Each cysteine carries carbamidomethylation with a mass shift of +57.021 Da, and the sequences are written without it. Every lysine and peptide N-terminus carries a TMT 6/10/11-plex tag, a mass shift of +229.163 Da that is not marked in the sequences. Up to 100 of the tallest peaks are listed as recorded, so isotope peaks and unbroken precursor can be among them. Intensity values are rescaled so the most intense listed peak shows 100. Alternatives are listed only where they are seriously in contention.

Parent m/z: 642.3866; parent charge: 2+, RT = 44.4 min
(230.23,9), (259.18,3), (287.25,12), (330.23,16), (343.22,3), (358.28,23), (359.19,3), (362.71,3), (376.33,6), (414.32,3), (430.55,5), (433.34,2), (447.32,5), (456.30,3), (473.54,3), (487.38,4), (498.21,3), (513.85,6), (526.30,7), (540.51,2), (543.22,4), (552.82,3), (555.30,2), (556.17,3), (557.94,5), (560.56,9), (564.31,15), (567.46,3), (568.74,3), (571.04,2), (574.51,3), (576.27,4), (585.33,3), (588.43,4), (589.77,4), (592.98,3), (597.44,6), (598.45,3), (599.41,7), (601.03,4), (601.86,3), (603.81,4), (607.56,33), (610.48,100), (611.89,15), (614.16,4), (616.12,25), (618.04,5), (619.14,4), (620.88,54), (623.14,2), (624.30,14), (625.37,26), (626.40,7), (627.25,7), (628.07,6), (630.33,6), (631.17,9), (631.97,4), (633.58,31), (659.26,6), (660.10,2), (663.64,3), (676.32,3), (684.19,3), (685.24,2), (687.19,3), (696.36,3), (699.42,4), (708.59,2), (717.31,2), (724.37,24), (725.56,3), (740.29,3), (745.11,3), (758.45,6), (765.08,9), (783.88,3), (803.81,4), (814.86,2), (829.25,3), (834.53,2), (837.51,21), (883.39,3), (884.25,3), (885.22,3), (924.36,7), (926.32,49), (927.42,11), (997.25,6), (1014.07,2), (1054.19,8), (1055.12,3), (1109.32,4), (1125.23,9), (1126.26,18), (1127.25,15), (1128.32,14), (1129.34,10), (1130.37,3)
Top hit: GAPAVVISQGR
Certainty: firm
Calculated monoisotopic mass: 1282.7560 Da
Mass error: +2.0 ppm
Matched intensity: 30%
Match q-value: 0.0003
Organism: Homo sapiens
Ion assignments:
| m/z | ion |
|---|---|
| 259.18 | a1 |
| 287.25 | b1 |
| 330.23 | a2 |
| 358.28 | b2 |
| 359.19 | b2+i |
| 447.32 | y4 |
| 498.21 | a4 |
| 526.30 | b4 |
| 543.22 | y5-NH3 |
| 625.37 | b5 |
| 626.40 | b5+i |
| 633.58 | parent-H2O^2 |
| 724.37 | b6 |
| 725.56 | b6+i |
| 758.45 | y7 |
| 837.51 | b7 |
| 926.32 | y9 |
| 927.42 | y9+i |

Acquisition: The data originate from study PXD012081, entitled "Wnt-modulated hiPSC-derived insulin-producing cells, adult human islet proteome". The sample is from Homo sapiens. Protein cleavage by trypsin. Fragmentation: CID; instrument: Orbitrap Fusion. MS2 resolution: low (0.5 m/z tolerance).